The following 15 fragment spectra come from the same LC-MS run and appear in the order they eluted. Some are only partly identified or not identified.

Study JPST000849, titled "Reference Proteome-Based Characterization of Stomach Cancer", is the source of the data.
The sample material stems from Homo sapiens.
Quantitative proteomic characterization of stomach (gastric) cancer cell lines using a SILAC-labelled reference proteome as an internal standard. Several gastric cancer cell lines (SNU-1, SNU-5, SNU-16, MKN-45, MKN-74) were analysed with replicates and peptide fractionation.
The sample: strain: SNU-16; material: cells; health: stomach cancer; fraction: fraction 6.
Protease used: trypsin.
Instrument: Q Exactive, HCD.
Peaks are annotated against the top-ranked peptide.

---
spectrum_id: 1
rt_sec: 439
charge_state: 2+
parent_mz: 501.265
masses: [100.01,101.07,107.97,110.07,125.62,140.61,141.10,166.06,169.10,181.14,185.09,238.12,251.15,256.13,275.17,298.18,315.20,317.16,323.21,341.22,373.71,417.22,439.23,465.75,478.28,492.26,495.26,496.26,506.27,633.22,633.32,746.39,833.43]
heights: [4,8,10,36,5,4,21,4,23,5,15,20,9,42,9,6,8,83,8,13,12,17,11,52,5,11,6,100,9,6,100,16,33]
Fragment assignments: 181.14 -> y1 +R(+6.02), 439.23 -> y5, 496.26 -> y6 +G, 633.32 -> y7 +H, 317.16 -> y7^2, 746.39 -> y8 +I, 373.71 -> y8^2, 833.43 -> y9 +S, 417.22 -> y9^2, 465.75 -> y10^2 +P, 169.10 -> b2 +AP, 256.13 -> b3 +S, 506.27 -> b5 +IH, 238.12 -> b3-H2O, 141.10 -> a2, 478.28 -> a5, 492.26 -> precursor-H2O^2, 185.09 -> int PS, 251.15 -> int IH, 298.18 -> int PSI, 110.07 -> H immonium
Likeliest peptide: APSIHGGSGGR(+6.02)
Certainty: very high
Monoisotopic mass: 1000.5146 Da
Species: Homo sapiens

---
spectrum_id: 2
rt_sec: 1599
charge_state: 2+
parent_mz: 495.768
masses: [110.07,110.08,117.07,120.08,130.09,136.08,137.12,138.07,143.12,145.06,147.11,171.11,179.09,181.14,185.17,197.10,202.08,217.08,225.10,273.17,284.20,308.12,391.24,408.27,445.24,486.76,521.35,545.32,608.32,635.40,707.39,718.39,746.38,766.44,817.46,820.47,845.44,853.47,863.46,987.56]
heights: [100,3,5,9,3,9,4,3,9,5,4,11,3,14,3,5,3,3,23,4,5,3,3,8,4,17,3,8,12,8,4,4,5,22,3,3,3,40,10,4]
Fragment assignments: 181.14 -> y1 +R(+6.02), 408.27 -> y3 +LN, 521.35 -> y4 +I, 635.40 -> y5 +N, 766.44 -> y6 +M, 853.47 -> y7 +S, 225.10 -> b2 +HS, 391.24 -> y3-NH3, 197.10 -> a2, 486.76 -> precursor-H2O^2, 110.07 -> H immonium
Likeliest peptide: HSMNILNR(+6.02)
Certainty: very high
Monoisotopic mass: 989.5172 Da

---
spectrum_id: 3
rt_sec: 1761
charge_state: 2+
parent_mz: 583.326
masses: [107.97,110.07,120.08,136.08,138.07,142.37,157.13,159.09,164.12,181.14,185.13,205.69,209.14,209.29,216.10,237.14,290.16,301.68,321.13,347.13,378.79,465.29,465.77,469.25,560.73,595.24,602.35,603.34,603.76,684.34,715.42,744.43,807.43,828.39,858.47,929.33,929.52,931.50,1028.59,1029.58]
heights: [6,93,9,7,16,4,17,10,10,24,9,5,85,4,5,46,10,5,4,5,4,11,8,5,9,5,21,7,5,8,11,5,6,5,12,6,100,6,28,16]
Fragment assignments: 181.14 -> y1 +R(+6.02), 744.43 -> y6, 858.47 -> y7 +N, 929.52 -> y8 +A, 1028.59 -> y9 +V, 237.14 -> b2 +HV, 290.16 -> b3-H2O, 209.14 -> a2, 216.10 -> int NT, 110.07 -> H immonium, 136.08 -> Y immonium
Likeliest peptide: HVANTLSVYR(+6.02)
Certainty: very high
Monoisotopic mass: 1164.6347 Da
Species: Homo sapiens

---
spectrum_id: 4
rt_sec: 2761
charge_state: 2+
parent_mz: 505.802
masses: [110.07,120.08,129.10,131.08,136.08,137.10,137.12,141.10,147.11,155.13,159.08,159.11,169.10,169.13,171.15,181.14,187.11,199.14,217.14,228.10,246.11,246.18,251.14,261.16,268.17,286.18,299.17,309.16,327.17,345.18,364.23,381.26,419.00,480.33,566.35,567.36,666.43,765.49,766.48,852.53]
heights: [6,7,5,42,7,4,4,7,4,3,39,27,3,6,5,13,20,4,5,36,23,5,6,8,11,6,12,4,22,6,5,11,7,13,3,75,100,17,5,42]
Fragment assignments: 181.14 -> y1 +R(+6.02), 268.17 -> y2 +S, 381.26 -> y3 +I, 480.33 -> y4 +V, 567.36 -> y5 +S, 666.43 -> y6 +V, 765.49 -> y7 +V, 852.53 -> y8 +S, 159.08 -> b2 +SA, 246.11 -> b3 +S, 345.18 -> b4 +V, 251.14 -> y2-NH3, 364.23 -> y3-NH3, 228.10 -> b3-H2O, 327.17 -> b4-H2O, 131.08 -> a2, 159.11 -> int SV-CO, 169.10 -> int SV-H2O, 171.15 -> int VV-CO, 187.11 -> int SV, 199.14 -> int VV, 286.18 -> int SVV
Likeliest peptide: SASVVSVISR(+6.02)
Certainty: very high
Monoisotopic mass: 1009.5863 Da
Species: Homo sapiens

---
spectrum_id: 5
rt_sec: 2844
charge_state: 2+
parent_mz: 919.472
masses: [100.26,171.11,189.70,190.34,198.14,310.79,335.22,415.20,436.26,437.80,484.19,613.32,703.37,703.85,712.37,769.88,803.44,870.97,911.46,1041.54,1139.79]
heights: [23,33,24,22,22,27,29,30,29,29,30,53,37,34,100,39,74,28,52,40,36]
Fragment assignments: 335.22 -> y3 +PGR(+6.02), 436.26 -> y4 +T, 803.44 -> y9, 1041.54 -> y11 +HT, 613.32 -> y13^2 +PS, 712.37 -> y15^2 +PT, 769.88 -> y16^2 +D, 415.20 -> b3 +IWD, 703.37 -> y15-H2O^2, 703.85 -> y15-NH3^2
Likeliest peptide: IWDPTPSHTPAGAATPGR(+6.02)
Certainty: high
Monoisotopic mass: 1836.9214 Da
Species: Homo sapiens

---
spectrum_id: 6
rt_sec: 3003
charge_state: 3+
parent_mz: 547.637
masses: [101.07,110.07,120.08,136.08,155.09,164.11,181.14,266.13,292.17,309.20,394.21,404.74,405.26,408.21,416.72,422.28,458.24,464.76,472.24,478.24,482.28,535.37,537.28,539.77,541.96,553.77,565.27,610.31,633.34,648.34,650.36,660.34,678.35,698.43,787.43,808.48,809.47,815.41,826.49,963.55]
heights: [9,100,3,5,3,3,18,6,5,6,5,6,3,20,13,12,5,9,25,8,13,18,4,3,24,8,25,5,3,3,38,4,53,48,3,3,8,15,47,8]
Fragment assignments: 181.14 -> y1 +R(+6.02), 309.20 -> y2 +Q, 422.28 -> y3 +L, 535.37 -> y4 +L, 698.43 -> y5 +Y, 826.49 -> y6 +Q, 963.55 -> y7 +H, 482.28 -> y7^2, 478.24 -> b4, 565.27 -> b5 +S, 678.35 -> b6 +I, 815.41 -> b7 +H, 408.21 -> b7^2, 472.24 -> b8^2 +Q, 553.77 -> b9^2 +Y, 610.31 -> b10^2 +L, 164.11 -> y1-NH3, 292.17 -> y2-NH3, 405.26 -> y3-NH3, 809.47 -> y6-NH3, 660.34 -> b6-H2O, 537.28 -> a5, 650.36 -> a6, 541.96 -> precursor-NH3^3, 266.13 -> int HQ, 101.07 -> Q immonium, 110.07 -> H immonium, 136.08 -> Y immonium
Likeliest peptide: R(+6.02)DAESIHQYLLQR(+6.02)
Certainty: very high
Monoisotopic mass: 1639.8833 Da
Species: Homo sapiens

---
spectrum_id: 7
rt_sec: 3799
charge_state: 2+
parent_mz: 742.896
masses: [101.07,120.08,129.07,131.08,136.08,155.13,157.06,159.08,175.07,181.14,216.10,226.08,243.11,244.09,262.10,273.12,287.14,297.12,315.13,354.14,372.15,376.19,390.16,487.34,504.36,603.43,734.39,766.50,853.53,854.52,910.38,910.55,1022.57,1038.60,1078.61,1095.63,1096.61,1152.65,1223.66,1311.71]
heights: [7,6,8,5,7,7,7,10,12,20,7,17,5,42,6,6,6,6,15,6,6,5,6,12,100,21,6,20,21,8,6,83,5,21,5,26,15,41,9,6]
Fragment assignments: 181.14 -> y1 +R(+6.02), 504.36 -> y4 +PLL, 603.43 -> y5 +V, 766.50 -> y6 +Y, 853.53 -> y7 +S, 910.55 -> y8 +G, 1038.60 -> y9 +Q, 1095.63 -> y10 +G, 1152.65 -> y11 +G, 1223.66 -> y12 +A, 175.07 -> b2 +SS, 262.10 -> b3 +S, 390.16 -> b5 +AG, 487.34 -> y4-NH3, 1078.61 -> y10-NH3, 157.06 -> b2-H2O, 244.09 -> b3-H2O, 315.13 -> b4-H2O, 372.15 -> b5-H2O, 734.39 -> precursor-NH3^2, 129.07 -> int AG, 131.08 -> int SA-CO, 159.08 -> int SA, 216.10 -> int SAG, 243.11 -> int GGQ, 273.12 -> int QGS, 101.07 -> Q immonium, 136.08 -> Y immonium
Likeliest peptide: SSSAGGQGSYVPLLR(+6.02)
Certainty: very high
Monoisotopic mass: 1483.7726 Da
Species: Homo sapiens

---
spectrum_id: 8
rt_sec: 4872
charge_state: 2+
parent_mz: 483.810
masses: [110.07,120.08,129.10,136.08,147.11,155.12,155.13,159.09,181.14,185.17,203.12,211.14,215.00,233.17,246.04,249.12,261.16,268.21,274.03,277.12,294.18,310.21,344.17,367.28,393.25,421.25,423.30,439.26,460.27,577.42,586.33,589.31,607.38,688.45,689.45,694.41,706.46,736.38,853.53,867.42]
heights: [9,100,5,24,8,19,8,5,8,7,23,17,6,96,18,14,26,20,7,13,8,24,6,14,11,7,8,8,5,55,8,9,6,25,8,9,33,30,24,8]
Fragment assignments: 155.13 -> y1 +K(+8.01), 268.21 -> y2 +I, 367.28 -> y3 +V, 577.42 -> y5 +PL, 706.46 -> y6 +E, 853.53 -> y7 +F, 261.16 -> b2 +LF, 688.45 -> y6-H2O, 233.17 -> a2, 211.14 -> int PL, 249.12 -> int FE-CO, 277.12 -> int FE, 310.21 -> int PLV, 423.30 -> int PLVI, 439.26 -> int EPLV, 120.08 -> F immonium
Likeliest peptide: LFEPLVIK(+8.01)
Certainty: very high
Monoisotopic mass: 965.6041 Da
Species: Homo sapiens

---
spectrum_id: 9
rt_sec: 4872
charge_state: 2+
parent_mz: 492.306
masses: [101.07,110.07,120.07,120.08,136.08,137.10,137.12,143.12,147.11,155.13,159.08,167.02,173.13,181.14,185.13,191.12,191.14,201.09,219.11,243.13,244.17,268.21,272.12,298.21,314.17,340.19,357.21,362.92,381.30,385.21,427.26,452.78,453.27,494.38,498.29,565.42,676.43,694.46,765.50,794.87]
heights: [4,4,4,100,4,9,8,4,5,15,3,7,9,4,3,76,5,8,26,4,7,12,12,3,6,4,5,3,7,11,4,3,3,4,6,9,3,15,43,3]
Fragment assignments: 155.13 -> y1 +K(+8.01), 268.21 -> y2 +L, 381.30 -> y3 +L, 494.38 -> y4 +L, 565.42 -> y5 +A, 694.46 -> y6 +E, 765.50 -> y7 +A, 219.11 -> b2 +AF, 137.12 -> y1-H2O, 191.12 -> a2, 185.13 -> int AL, 201.09 -> int AE, 272.12 -> int AEA, 298.21 -> int ALL, 314.17 -> int EAL, 385.21 -> int AEAL, 427.26 -> int EALL, 120.08 -> F immonium
Likeliest peptide: AFAEALLLK(+8.01)
Certainty: very high
Monoisotopic mass: 982.5943 Da
Species: Homo sapiens

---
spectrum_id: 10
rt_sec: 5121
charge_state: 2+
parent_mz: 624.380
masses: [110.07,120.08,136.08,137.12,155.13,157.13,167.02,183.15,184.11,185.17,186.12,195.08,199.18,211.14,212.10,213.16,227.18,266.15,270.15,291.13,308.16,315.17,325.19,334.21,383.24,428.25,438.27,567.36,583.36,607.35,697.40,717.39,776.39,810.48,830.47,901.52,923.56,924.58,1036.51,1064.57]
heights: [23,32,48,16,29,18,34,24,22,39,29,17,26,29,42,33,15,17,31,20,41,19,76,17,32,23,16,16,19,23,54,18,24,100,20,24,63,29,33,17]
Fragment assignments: 155.13 -> y1 +K(+8.01), 270.15 -> y2 +D, 383.24 -> y3 +I, 583.36 -> y5 +SI, 697.40 -> y6 +N, 810.48 -> y7 +I, 923.56 -> y8 +I, 567.36 -> y10^2 +PL, 212.10 -> b2 +NP, 325.19 -> b3 +L, 438.27 -> b4 +I, 137.12 -> y1-H2O, 195.08 -> b2-NH3, 308.16 -> b3-NH3, 184.11 -> a2, 183.15 -> int PL-CO, 199.18 -> int LI-CO, 211.14 -> int PL, 227.18 -> int LI, 315.17 -> int INS, 428.25 -> int IINS
Likeliest peptide: NPLIINSIIDK(+8.01)
Certainty: very high
Monoisotopic mass: 1246.7376 Da
Species: Homo sapiens

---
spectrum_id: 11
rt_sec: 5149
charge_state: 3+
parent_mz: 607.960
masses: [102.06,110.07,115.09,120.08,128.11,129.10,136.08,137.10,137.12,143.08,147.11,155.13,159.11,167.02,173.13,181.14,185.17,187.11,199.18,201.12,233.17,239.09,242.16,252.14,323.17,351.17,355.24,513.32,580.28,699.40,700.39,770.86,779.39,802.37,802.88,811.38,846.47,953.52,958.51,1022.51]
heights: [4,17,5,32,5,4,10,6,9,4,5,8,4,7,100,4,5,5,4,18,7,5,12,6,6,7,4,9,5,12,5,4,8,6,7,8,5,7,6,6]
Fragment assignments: 155.13 -> y1 +K(+8.01), 242.16 -> y2 +S, 355.24 -> y3 +L, 1022.51 -> y9, 580.28 -> y10^2 +H, 811.38 -> y14^2, 201.12 -> b2 +SI, 137.12 -> y1-H2O, 958.51 -> y9-CH4SO, 802.37 -> y14-H2O^2, 173.13 -> a2, 102.06 -> E immonium, 110.07 -> H immonium, 120.08 -> F immonium, 802.88 -> y14-H2O^2 M+1
Likeliest peptide: SIEDFAHSSFQM(+15.99)ALSK(+8.01)
Certainty: moderate

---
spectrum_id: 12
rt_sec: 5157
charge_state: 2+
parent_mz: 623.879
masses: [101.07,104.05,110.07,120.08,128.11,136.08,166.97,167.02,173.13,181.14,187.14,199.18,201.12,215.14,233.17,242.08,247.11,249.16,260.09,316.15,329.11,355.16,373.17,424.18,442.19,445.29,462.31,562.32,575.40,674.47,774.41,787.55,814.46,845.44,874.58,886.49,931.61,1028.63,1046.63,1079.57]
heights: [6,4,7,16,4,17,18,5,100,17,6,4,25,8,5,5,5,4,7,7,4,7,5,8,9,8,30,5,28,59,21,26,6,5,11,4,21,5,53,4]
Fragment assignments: 181.14 -> y1 +R(+6.02), 462.31 -> y4 +PLA, 575.40 -> y5 +L, 674.47 -> y6 +V, 787.55 -> y7 +I, 874.58 -> y8 +S, 931.61 -> y9 +G, 1046.63 -> y10 +D, 201.12 -> b2 +SI, 316.15 -> b3 +D, 373.17 -> b4 +G, 445.29 -> y4-NH3, 1028.63 -> y10-H2O, 355.16 -> b4-H2O, 442.19 -> b5-H2O, 173.13 -> a2, 242.08 -> int DGS-H2O, 260.09 -> int DGS
Likeliest peptide: SIDGSIVLPLAR(+6.02)
Certainty: very high
Monoisotopic mass: 1245.7388 Da
Species: Homo sapiens

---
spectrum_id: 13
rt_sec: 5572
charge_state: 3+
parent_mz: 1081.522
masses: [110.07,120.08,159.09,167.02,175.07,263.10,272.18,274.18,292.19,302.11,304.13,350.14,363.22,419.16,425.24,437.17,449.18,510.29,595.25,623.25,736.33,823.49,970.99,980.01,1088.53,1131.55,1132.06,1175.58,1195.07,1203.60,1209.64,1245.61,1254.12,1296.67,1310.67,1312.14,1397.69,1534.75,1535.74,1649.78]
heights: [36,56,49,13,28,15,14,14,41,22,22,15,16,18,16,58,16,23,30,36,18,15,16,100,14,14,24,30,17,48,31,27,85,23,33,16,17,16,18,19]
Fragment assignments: 292.19 -> y2 +HK(+8.01), 363.22 -> y3 +A, 510.29 -> y4 +F, 823.49 -> y7 +SLL, 1209.64 -> y11, 1296.67 -> y12 +S, 1397.69 -> y13 +T, 1534.75 -> y14 +H, 1649.78 -> y15 +D, 980.01 -> y18^2 +PLV, 1131.55 -> y21^2 +STD, 1203.60 -> y23^2 +GS, 1254.12 -> y24^2 +T, 1310.67 -> y25^2 +L, 175.07 -> b2 +SS, 437.17 -> b4 +FD, 623.25 -> b5 +W, 736.33 -> b6 +L, 274.18 -> y2-H2O, 970.99 -> y18-H2O^2, 1195.07 -> y23-NH3^2, 1245.61 -> y24-NH3^2, 304.13 -> b3-H2O, 419.16 -> b4-H2O, 595.25 -> a5, 263.10 -> int FD, 302.11 -> int DW, 350.14 -> int SFD, 425.24 -> int DPLV, 449.18 -> int FDW, 110.07 -> H immonium, 120.08 -> F immonium, 159.09 -> W immonium, 1535.74 -> y14 M+1
Likeliest peptide: SSFDWLTGSSTDPLVDHTSPSSDSLLFAHK(+8.01)
Certainty: very high
Monoisotopic mass: 3241.5295 Da
Species: Homo sapiens

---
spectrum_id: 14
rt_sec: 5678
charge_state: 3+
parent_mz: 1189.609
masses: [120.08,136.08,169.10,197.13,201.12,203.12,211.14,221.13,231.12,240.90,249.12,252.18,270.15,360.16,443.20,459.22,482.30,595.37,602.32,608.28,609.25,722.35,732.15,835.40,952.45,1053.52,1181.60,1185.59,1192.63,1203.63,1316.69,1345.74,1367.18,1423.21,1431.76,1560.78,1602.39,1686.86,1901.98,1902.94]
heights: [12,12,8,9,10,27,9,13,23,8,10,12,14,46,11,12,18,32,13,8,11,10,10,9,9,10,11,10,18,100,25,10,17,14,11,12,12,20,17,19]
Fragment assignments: 252.18 -> y2 +PK(+8.01), 595.37 -> y5 +PVF, 1203.63 -> y11, 602.32 -> y11^2, 1316.69 -> y12 +I, 1901.98 -> y18, 231.12 -> b2 +VM, 360.16 -> b3 +E, 459.22 -> b4 +V, 835.40 -> b7 +TFQ, 203.12 -> a2, 169.10 -> int PA, 197.13 -> int PV, 201.12 -> int VT, 211.14 -> int IP, 221.13 -> int TF-CO, 249.12 -> int TF, 270.15 -> int PAT, 482.30 -> int PATLV, 120.08 -> F immonium, 136.08 -> Y immonium
Likeliest peptide: VMEVTFQGEYPATLVSQGAEIIPSGTEHPVFPK(+8.01)
Certainty: high
Monoisotopic mass: 3565.7894 Da
Species: Homo sapiens

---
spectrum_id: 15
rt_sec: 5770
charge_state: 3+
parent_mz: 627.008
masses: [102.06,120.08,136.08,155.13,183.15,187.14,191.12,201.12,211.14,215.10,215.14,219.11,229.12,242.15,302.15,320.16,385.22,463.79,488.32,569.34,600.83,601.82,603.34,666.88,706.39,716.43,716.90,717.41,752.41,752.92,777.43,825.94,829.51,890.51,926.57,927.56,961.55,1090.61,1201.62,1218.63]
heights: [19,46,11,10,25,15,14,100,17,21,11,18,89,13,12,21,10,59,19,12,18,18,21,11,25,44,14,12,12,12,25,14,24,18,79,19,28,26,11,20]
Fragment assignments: 155.13 -> y1 +K(+8.01), 385.22 -> y3 +TE, 569.34 -> y5 +AL, 706.39 -> y6 +H, 777.43 -> y7 +A, 890.51 -> y8 +L, 961.55 -> y9 +A, 1090.61 -> y10 +E, 716.90 -> y13^2 +TLQ, 752.41 -> y14^2 +A, 825.94 -> y15^2 +F, 229.12 -> b2 +VE, 1201.62 -> y11-NH3, 600.83 -> y11-H2O^2, 201.12 -> a2, 187.14 -> int TL-CO, 215.14 -> int TL, 242.15 -> int LQ, 302.15 -> int FAT-H2O, 320.16 -> int FAT, 102.06 -> E immonium, 120.08 -> F immonium
Likeliest peptide: VEFATLQEALAHALTEK(+8.01)
Certainty: very high
Monoisotopic mass: 1877.9978 Da
Species: Homo sapiens